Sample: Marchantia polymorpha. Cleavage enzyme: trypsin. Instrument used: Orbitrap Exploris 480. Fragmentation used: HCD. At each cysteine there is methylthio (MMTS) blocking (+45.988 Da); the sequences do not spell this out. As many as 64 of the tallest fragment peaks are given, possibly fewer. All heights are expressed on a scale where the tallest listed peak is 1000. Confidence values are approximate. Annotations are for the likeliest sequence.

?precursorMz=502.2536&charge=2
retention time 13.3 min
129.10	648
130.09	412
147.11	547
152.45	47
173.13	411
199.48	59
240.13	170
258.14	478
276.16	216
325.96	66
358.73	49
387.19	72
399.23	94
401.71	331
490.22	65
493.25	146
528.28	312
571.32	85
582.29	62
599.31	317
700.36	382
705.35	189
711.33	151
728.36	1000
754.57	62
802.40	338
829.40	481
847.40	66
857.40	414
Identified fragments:
147.11: y1
276.16: y2
847.40: y7
399.23: b3
528.28: b4
599.31: b5
728.36: b6
857.40: b7
129.10: y1-H2O
130.09: y1-NH3
258.14: y2-H2O
387.19: y3-H2O
582.29: b5-NH3
711.33: b6-NH3
571.32: a5
700.36: a6
829.40: a7
493.25: parent-H2O²⁺
Call: RLEEAEEK
Reliability: 99%
Modifications: none
Molecular formula: C41H70N12O17
Calculated monoisotopic mass: 1002.4982 Da
Share of listed intensity explained: 77%
Backbone bonds with an ion: 6 of 7
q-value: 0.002
Observed mass: 1002.493 Da
Stretches of unproven order: L2-E3